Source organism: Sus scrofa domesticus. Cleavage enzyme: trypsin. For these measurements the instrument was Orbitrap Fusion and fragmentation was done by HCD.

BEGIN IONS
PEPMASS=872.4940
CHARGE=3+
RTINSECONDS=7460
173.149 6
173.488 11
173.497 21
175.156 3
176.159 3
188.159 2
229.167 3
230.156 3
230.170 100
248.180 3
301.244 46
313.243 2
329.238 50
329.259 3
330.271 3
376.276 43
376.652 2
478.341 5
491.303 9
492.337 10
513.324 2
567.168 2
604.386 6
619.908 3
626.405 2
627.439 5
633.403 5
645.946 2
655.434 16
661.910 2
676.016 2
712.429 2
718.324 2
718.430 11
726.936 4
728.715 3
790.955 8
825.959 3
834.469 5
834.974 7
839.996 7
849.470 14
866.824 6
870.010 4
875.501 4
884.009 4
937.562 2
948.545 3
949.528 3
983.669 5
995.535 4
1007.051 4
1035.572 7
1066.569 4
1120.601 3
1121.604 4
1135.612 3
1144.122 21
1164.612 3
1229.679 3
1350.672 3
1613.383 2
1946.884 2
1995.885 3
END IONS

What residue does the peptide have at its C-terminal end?
Lysine, i.e. K.

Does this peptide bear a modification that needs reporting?
Reportable modification: yes; a TMT 6/10/11-plex tag on the N-terminus, a TMT 6/10/11-plex tag on K5 and a TMT 6/10/11-plex tag on K18.

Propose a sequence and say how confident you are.
(+229.16)-VPSIK(+229.16)PNAGEESVMNLDK(+229.16)
ID confidence: high

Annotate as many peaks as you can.
230.170	tag ion
329.238	b1+
301.244	a1+
376.276	y1+
1144.122	y17++
655.434	int. PSIK(+229.16)
849.470	y5+
718.430	y4+
492.337	b5++
491.303	y2+
790.955	b11++
834.974	b12++ M+1
1035.572	y7+
604.386	y3+
866.824	prec-NH3+++
983.669	b5+
834.469	b12++
633.403	b8++
884.009	b13++
995.535	y14++
875.501	b13-NH3++
825.959	b12-NH3++
1135.612	y17-NH3++
1350.672	y10+
949.528	b14++
1164.612	y8+
1120.601	b17++
948.545	y6+
661.910	b9++
626.405	b4+
513.324	b3+

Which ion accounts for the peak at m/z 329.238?
You are looking at b1+ at m/z 329.238, which corresponds to the first residue (V), charge 1+.

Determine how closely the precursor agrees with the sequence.
Against the calculated m/z of 872.4942, the error is -0.3 ppm.

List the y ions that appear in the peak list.
y1, y2, y3, y4, y5, y6, y7, y8, y10, y14 and y17.

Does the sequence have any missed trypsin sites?
There are none.